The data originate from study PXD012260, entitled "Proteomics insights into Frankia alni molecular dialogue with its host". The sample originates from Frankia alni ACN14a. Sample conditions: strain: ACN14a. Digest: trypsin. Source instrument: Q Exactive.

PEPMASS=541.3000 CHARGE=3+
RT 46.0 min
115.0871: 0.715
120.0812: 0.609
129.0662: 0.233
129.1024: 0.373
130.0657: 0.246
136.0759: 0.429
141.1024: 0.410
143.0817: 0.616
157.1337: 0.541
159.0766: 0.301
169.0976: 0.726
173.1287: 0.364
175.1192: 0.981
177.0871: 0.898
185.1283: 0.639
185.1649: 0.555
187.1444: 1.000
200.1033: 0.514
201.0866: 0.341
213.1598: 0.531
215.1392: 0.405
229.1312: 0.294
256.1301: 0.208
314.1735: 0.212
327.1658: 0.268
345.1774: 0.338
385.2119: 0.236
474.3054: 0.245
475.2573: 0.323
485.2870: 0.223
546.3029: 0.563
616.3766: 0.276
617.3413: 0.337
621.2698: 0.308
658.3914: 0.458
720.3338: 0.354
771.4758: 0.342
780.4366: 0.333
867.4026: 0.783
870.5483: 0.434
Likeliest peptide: LAAELAEGVRAPVPASA [0.90]
Elemental formula: C71H120N20O23
Calculated monoisotopic mass: 1620.8835 Da
Error: -3.3 ppm
Bond coverage: 4 of 16
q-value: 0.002
Protein: Tryptophan synthase alpha chain (trpA, Q0RFY1)
Protein positions: 259-275
Neutral mass: 1620.878 Da
Order not shown by the fragments: L1-A2, A3-E4, L5-V13, P14-A15, S16-A17
Interpreted peaks:
115.0871: 0.715 ?
120.0812: 0.609 ?
129.0662: 0.233 ?
129.1024: 0.373 ?
130.0657: 0.246 ?
136.0759: 0.429 ?
141.1024: 0.410 ?
143.0817: 0.616 ?
157.1337: 0.541 a2
159.0766: 0.301 y2-18
169.0976: 0.726 ?
173.1287: 0.364 ?
175.1192: 0.981 ?
177.0871: 0.898 y2
185.1283: 0.639 b2
185.1649: 0.555 ?
187.1444: 1.000 ?
200.1033: 0.514 ?
201.0866: 0.341 ?
213.1598: 0.531 ?
215.1392: 0.405 ?
229.1312: 0.294 ?
256.1301: 0.208 ?
314.1735: 0.212 ?
327.1658: 0.268 y4-18
345.1774: 0.338 y4
385.2119: 0.236 b4
474.3054: 0.245 ?
475.2573: 0.323 ?
485.2870: 0.223 ?
546.3029: 0.563 ?
616.3766: 0.276 ?
617.3413: 0.337 ?
621.2698: 0.308 ?
658.3914: 0.458 ?
720.3338: 0.354 ?
771.4758: 0.342 ?
780.4366: 0.333 ?
867.4026: 0.783 ?
870.5483: 0.434 ?